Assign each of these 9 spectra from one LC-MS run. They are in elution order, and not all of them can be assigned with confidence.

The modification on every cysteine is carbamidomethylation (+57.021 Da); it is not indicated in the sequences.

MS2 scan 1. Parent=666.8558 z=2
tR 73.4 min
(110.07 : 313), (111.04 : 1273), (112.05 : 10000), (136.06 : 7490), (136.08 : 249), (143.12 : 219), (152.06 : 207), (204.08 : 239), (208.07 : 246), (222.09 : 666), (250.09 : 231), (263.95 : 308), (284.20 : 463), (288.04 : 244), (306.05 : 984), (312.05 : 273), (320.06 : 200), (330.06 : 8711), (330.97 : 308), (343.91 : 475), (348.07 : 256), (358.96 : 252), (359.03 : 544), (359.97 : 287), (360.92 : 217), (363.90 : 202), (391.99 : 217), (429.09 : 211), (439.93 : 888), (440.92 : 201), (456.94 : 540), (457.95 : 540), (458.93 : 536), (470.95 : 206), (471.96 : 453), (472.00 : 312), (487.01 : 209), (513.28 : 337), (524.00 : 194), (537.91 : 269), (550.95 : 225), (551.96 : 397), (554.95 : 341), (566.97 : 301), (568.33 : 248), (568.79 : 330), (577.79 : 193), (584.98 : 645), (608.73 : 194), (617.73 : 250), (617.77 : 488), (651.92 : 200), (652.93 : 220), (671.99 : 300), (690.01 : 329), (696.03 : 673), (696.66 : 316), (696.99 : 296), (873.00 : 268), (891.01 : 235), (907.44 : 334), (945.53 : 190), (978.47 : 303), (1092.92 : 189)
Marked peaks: 284.20 (b3+) | 907.44 (y9+) | 978.47 (y10+) | 143.12 (a2+)
Leading candidate: GILAADESTGSIAK - 45%
Observed mass: 1331.697 Da

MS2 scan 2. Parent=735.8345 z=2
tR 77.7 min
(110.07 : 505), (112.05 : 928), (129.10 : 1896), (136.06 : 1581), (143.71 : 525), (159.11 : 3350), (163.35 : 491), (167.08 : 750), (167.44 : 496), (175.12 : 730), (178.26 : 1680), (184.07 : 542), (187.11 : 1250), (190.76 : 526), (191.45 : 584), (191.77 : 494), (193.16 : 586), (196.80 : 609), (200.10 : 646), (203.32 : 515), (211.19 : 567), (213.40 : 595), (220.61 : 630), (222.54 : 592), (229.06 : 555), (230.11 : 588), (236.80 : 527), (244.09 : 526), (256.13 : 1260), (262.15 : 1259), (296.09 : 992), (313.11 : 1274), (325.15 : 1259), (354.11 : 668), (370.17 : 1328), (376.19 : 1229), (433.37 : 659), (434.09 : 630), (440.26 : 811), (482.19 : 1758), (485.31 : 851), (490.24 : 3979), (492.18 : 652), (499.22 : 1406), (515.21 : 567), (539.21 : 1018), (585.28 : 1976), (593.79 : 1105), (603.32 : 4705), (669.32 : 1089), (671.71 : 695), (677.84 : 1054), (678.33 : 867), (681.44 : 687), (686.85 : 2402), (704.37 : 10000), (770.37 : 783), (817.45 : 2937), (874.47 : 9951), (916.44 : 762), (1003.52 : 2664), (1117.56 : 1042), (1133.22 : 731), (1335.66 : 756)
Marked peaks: 704.37 (y6+) | 874.47 (y8+) | 603.32 (y5+) | 490.24 (y4+) | 159.11 (a2+) | 817.45 (y7+) | 1003.52 (y9+) | 686.85 (prec-H3PO4++) | 499.22 (b5-H3PO4+) | 370.17 (b4-H3PO4+) | 256.13 (b3-H3PO4+) | 262.15 (y2+) | 187.11 (b2+) | 376.19 (y3+) | 593.79 (y11-H3PO4++) | 669.32 (b7-H3PO4+) | 1117.56 (y10+) | 770.37 (b8-H3PO4+) | 175.12 (y1+) | 354.11 (b3+) | 244.09 (int. NE)
Leading candidate: SVS(+79.97)NEGLTLNNSR - 98%
Share of listed intensity explained: 60% | Observed mass: 1469.654 Da

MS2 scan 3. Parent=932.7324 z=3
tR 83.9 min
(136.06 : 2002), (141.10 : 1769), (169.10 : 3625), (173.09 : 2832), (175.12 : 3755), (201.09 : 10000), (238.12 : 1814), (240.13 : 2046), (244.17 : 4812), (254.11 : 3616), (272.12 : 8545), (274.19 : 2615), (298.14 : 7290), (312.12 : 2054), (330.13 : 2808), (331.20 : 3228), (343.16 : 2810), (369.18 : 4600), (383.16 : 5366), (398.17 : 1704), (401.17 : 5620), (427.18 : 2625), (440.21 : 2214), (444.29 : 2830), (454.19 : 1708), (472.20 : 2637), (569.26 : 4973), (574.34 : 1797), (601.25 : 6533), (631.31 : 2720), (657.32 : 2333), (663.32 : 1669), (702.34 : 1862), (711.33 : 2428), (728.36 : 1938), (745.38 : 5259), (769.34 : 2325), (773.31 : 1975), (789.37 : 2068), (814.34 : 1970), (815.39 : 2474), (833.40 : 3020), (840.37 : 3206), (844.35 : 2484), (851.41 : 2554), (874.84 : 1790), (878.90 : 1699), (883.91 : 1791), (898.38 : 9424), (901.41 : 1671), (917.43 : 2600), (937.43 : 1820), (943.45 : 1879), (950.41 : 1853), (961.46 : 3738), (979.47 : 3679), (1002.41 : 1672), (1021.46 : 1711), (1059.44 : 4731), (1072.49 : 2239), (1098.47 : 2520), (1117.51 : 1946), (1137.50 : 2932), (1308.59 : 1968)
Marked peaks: 201.09 (b2+) | 898.38 (b9+) | 272.12 (b3+) | 298.14 (int. AEP) | 601.25 (b6+) | 401.17 (b4+) | 383.16 (b4-H2O+) | 569.26 (int. PAEPSS) | 244.17 (y2+) | 1059.44 (y11+) | 369.18 (int. AEPA) | 961.46 (y11-H3PO4+) | 169.10 (int. PA) | 254.11 (b3-H2O+) | 331.20 (y3+) | 833.40 (y9-H3PO4+) | 173.09 (a2+) | 343.16 (int. AAEA) | 330.13 (int. EAE) | 472.20 (b5+) | 427.18 (int. EAEP) | 1098.47 (y23++) | 844.35 (y8+) | 769.34 (b8+) | 440.21 (int. PSSPA) | 312.12 (int. EAE-H2O) | 240.13 (int. PAA) | 773.31 (y7+) | 814.34 (y17++) | 141.10 (int. PA-CO) | 454.19 (b5-H2O+) | 1002.41 (y10+)
Leading candidate: EAAEAEPAEPSSPAAEAEGASASS(+79.97)TSSPK - 30%; or EAAEAEPAEPSSPAAEAEGASASSTS(+79.97)SPK - 25%; or EAAEAEPAEPSSPAAEAEGASASST(+79.97)SSPK - 25%; or EAAEAEPAEPSSPAAEAEGASAS(+79.97)STSSPK - 15%
Same sequence; the site is what is uncertain.
Observed mass: 2795.175 Da

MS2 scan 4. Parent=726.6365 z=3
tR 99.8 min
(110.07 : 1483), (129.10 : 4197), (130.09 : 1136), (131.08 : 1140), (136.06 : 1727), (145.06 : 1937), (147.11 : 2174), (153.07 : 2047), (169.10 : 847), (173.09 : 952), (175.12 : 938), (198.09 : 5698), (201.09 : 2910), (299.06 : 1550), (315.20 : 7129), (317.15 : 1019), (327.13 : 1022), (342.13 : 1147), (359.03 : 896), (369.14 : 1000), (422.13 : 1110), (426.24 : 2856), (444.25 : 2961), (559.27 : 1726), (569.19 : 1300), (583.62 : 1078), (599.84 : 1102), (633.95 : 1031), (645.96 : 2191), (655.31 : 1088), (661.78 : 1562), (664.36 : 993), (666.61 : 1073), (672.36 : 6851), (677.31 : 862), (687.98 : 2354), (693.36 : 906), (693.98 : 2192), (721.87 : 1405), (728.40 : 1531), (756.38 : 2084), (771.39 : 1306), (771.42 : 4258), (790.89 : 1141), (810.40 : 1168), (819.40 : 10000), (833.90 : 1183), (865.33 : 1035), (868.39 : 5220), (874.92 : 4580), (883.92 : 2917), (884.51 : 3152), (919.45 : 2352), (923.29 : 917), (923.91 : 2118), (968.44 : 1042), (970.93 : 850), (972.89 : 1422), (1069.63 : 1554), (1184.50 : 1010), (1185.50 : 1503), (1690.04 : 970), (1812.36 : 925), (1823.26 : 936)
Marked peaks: 315.20 (y3+) | 672.36 (y6+) | 198.09 (b3-H2O+) | 868.39 (y16-H3PO4++) | 771.42 (y7+) | 129.10 (y1-H2O+) | 884.51 (y8+) | 444.25 (y4+) | 201.09 (int. AE) | 426.24 (y4-H2O+) | 693.98 (prec-H3PO4+++) | 147.11 (y1+) | 756.38 (y14-H3PO4++) | 145.06 (b2+) | 559.27 (y5+) | 1069.63 (y10+) | 972.89 (y17-H2O++) | 721.87 (y13++) | 342.13 (int. DEP) | 130.09 (y1-NH3+) | 599.84 (y11++) | 968.44 (y18-H3PO4++) | 327.13 (b4-H2O+) | 664.36 (y12++) | 173.09 (int. AE-CO) | 169.10 (int. PA)
Leading candidate: GSAEGS(+79.97)S(+79.97)DEEGKLVIDEPAK - 98%
Share of listed intensity explained: 52% | Observed mass: 2176.888 Da

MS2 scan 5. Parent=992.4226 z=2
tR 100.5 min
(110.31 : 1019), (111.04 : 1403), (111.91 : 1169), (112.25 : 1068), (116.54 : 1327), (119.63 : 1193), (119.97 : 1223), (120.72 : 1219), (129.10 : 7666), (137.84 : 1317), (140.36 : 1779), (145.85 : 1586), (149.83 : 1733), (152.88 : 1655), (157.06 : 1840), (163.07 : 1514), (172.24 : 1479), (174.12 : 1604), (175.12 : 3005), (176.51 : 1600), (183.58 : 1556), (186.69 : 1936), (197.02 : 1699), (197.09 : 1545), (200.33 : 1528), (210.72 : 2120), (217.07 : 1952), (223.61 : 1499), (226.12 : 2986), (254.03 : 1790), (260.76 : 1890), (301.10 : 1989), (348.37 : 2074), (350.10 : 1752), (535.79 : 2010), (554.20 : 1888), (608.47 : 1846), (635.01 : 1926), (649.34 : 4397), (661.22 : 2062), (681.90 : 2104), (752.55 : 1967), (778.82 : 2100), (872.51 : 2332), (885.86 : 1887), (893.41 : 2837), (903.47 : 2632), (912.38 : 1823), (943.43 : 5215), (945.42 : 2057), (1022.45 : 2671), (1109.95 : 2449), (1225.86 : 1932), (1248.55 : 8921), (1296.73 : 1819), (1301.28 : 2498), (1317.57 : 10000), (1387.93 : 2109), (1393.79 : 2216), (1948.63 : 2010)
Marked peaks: 1317.57 (y11-H3PO4+) | 1248.55 (y10+) | 943.43 (prec-H3PO4++) | 649.34 (y5+) | 175.12 (y1+) | 893.41 (y7+) | 1022.45 (y8+)
Leading candidate: (-17.03)-QESLKS(+79.97)PEEEDQQAFR - 90%
Share of listed intensity explained: 27% | Observed mass: 1982.831 Da

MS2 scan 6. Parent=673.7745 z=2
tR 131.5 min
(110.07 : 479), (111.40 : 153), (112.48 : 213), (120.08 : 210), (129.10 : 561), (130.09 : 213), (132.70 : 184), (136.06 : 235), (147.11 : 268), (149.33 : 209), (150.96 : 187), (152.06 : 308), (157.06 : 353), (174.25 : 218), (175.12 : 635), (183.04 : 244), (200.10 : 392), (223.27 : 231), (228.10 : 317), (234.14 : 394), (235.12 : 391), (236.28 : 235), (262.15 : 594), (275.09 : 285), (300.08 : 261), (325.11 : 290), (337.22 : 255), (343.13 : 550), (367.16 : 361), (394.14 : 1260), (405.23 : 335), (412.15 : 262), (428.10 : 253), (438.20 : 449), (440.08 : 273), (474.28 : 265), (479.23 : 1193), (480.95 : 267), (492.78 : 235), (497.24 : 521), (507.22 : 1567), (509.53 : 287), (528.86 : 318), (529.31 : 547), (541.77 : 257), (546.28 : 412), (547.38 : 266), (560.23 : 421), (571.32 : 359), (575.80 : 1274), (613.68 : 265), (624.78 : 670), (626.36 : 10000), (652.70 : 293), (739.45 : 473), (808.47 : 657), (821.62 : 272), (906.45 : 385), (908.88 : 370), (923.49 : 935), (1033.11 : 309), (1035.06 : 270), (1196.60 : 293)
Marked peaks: 626.36 (y6+) | 923.49 (y9-H3PO4+) | 624.78 (prec-H3PO4++) | 808.47 (y8-H3PO4+) | 175.12 (y1+) | 262.15 (y2+) | 343.13 (b4-H3PO4+) | 529.31 (y5+) | 739.45 (y7+) | 906.45 (y8+) | 157.06 (b2-H3PO4+) | 228.10 (b3-H3PO4+)
Leading candidate: S(+79.97)SADS(+79.97)LPGPISR - 50%; or SS(+79.97)ADS(+79.97)LPGPISR - 50%
Same sequence; the site is what is uncertain.
Observed mass: 1345.534 Da

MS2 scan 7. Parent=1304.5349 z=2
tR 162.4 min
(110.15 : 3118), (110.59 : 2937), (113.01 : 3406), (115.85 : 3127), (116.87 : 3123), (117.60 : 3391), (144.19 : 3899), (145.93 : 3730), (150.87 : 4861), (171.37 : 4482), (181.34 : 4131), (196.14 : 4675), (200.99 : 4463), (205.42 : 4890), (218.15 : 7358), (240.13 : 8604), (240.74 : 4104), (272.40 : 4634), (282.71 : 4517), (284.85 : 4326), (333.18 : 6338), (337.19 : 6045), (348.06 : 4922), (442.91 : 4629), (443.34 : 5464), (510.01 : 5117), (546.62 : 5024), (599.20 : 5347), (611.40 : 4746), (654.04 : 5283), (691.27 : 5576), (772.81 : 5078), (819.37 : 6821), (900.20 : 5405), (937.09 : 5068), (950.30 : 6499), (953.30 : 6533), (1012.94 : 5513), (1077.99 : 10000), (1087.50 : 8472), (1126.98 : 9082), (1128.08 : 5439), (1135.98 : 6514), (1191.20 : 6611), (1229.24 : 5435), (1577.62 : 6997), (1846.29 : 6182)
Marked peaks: none
Leading candidate: none found
Observed mass: 2607.055 Da

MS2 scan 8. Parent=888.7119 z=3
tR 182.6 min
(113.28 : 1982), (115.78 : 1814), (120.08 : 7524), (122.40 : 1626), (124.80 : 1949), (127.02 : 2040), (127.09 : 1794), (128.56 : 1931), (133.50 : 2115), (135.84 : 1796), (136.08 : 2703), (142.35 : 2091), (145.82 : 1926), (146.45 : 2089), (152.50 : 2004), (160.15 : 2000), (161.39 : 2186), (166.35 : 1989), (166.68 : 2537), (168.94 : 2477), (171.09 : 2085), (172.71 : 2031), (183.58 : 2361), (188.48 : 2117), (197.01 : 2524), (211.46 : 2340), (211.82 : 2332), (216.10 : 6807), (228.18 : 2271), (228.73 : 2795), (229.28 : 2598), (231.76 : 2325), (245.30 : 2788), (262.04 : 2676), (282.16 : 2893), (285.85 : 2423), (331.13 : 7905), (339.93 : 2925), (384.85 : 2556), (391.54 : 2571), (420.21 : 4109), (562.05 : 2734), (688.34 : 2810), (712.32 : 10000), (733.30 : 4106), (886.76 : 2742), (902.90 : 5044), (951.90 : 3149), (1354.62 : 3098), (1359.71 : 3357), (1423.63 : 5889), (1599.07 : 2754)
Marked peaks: 712.32 (y13-H3PO4++) | 331.13 (b3+) | 120.08 (immonium F) | 216.10 (b2+) | 1423.63 (y13-H3PO4+) | 902.90 (y16-H3PO4++) | 420.21 (y4+) | 733.30 (y7-H3PO4+) | 951.90 (y16++) | 136.08 (immonium Y)
Leading candidate: SQDFGNLFSFPSYSQKS(+79.97)EDDSAK - 65%; or SQDFGNLFSFPSYSQKSEDDS(+79.97)AK - 10%
Same sequence; the site is what is uncertain.
Observed mass: 2663.114 Da

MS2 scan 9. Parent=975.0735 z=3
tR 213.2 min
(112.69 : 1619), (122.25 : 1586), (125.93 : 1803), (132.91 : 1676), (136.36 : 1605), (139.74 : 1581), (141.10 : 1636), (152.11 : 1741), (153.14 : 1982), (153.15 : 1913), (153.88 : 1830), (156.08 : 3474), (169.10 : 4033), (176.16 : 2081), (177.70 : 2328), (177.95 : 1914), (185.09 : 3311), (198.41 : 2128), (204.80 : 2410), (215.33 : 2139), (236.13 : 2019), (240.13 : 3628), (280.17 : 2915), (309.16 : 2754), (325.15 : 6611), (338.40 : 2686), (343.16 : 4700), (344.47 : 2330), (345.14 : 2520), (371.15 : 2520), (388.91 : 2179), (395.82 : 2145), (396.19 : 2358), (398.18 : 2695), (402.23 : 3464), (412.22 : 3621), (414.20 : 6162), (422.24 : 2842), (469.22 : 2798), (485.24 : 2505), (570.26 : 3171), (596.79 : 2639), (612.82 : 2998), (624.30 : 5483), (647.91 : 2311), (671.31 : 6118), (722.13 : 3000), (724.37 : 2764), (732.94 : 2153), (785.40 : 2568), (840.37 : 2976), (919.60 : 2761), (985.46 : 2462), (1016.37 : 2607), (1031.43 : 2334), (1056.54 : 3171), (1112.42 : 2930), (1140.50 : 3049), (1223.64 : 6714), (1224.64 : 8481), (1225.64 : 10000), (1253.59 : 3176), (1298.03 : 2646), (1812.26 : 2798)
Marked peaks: 325.15 (b4-H2O+) | 414.20 (b5+) | 343.16 (b4+) | 185.09 (b2+) | 1112.42 (y12+) | 485.24 (b6+) | 396.19 (b5-H2O+)
Leading candidate: (+42.01)-AASAAATAAASAATAASAASGS(+79.97)PGSGEGS(+79.97)AGGEK - 20%; or (+42.01)-AASAAATAAAS(+79.97)AATAASAASGSPGSGEGS(+79.97)AGGEK - 15%; or (+42.01)-AASAAAT(+79.97)AAASAATAASAASGSPGSGEGS(+79.97)AGGEK - 5%
Same sequence; the site is what is uncertain.
Observed mass: 2922.199 Da

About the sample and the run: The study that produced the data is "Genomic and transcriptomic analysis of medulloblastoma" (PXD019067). Species: Mus musculus. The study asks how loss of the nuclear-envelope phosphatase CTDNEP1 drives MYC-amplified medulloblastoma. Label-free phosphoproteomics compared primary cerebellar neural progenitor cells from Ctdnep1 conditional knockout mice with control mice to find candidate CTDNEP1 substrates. Proteins were proteolysed with trypsin. The spectra were recorded on LTQ Orbitrap Elite.